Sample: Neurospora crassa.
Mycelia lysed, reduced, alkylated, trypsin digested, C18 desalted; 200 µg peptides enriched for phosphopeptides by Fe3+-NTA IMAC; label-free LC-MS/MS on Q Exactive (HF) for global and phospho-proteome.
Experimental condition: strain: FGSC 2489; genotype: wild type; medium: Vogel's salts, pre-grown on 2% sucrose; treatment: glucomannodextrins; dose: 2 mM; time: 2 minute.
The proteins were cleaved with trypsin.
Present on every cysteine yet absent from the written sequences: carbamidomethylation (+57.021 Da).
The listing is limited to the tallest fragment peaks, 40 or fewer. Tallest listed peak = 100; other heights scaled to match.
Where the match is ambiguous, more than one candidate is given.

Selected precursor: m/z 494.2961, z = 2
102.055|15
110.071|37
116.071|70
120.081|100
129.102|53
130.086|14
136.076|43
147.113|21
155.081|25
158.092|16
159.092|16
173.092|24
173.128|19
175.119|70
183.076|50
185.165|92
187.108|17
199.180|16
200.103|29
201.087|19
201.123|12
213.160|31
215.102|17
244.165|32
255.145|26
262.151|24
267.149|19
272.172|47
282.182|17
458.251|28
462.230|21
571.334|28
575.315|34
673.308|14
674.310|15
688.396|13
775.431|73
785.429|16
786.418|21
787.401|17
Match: VLSILAESR 0.99
Modifications: none
Chemical formula: C43H78N12O14
Matched intensity: 33%
Bond coverage: 6 of 8
Species: Neurospora crassa
Measured neutral mass: 986.578 Da
Order taken from the database: V1-L2, A6-E7
Annotated peaks:
m/z 102.055: imm E
m/z 158.092: y1-NH3+
m/z 175.119: y1+
m/z 185.165: a2+
m/z 213.160: b2+
m/z 262.151: y2+
m/z 282.182: b3-H2O+
m/z 462.230: y4+
m/z 575.315: y5+
m/z 688.396: y6+
m/z 775.431: y7+